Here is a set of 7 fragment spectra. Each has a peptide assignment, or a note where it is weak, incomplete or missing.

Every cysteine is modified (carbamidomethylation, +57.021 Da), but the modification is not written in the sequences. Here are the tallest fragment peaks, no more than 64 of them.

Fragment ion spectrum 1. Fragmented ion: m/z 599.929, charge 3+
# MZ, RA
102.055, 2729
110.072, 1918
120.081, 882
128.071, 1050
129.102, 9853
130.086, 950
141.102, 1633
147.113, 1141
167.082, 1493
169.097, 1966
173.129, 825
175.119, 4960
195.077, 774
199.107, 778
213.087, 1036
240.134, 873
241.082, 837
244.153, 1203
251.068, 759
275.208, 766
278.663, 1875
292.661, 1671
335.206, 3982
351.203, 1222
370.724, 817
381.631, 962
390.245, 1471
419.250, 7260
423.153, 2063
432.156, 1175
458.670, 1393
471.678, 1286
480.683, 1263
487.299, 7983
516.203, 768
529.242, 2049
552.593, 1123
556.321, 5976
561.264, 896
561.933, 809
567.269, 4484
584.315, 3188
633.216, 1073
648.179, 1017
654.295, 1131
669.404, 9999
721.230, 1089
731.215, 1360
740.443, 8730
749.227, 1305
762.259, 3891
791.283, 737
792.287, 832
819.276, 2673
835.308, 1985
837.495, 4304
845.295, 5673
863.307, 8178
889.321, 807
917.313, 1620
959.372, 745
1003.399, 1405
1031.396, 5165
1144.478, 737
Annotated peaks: none made
Candidate peptides: not identified

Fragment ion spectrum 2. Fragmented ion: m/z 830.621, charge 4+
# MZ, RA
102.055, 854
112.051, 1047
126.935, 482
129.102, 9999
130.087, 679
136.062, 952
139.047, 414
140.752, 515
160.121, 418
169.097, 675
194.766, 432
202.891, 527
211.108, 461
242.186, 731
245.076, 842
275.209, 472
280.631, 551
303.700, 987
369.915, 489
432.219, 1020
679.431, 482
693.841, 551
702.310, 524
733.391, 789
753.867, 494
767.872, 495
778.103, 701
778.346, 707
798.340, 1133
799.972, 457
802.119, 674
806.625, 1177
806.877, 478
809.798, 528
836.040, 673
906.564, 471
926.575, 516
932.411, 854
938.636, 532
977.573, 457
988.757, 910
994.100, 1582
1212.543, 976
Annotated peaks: none made
Candidate peptides: unknown

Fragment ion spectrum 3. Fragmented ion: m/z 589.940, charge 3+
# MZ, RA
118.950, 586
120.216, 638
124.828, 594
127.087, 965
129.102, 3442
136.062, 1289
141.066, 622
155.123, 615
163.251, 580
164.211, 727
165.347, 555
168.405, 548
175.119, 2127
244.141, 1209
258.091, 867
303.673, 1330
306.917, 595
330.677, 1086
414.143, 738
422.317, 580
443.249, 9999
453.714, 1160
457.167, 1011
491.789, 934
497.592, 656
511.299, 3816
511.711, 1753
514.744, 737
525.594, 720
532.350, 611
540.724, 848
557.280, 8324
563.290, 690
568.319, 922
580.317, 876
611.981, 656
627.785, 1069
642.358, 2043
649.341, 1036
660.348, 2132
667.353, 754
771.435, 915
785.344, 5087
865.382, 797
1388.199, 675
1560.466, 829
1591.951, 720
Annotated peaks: none made
Candidate peptides: unknown

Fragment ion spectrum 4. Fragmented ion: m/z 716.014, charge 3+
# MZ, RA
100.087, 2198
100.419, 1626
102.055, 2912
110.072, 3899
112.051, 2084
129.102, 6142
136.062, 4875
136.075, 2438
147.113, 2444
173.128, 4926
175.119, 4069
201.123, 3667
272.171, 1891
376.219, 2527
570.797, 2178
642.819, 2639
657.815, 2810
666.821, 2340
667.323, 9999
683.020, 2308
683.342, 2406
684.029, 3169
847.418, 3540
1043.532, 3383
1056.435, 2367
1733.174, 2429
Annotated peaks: none made
Candidate peptides: not identified

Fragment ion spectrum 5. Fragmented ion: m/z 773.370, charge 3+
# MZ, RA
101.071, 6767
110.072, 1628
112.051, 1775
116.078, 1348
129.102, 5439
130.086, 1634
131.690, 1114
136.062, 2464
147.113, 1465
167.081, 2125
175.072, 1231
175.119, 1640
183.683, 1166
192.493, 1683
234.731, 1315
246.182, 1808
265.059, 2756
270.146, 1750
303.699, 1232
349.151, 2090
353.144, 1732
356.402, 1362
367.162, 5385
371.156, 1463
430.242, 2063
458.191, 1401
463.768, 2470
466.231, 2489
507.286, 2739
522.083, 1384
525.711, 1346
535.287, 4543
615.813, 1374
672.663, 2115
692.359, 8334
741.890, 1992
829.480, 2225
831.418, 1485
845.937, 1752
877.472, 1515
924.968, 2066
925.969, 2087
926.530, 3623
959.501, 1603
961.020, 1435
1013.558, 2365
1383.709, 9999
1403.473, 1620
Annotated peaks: none made
Candidate peptides: not identified

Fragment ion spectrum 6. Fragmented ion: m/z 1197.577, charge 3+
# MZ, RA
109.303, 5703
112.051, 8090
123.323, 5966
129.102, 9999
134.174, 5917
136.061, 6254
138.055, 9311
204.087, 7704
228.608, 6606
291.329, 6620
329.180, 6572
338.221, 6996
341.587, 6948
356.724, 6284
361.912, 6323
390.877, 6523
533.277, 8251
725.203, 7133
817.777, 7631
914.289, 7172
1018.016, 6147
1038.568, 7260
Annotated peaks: none made
Candidate peptides: unassigned

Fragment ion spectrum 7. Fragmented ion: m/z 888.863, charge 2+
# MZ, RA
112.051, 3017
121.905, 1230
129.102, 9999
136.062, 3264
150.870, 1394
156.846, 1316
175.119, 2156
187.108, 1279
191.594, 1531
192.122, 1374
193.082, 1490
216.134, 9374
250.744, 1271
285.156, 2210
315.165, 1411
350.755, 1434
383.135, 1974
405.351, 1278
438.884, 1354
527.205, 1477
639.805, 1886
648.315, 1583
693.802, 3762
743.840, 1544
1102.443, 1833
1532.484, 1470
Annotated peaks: none made
Candidate peptides: unknown

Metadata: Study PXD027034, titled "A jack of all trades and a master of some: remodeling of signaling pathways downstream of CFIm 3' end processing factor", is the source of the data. Sample source (organism): Homo sapiens. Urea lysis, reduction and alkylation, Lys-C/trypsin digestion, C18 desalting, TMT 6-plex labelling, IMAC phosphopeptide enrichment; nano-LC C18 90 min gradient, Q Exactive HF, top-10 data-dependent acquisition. Instrument: Q Exactive HF.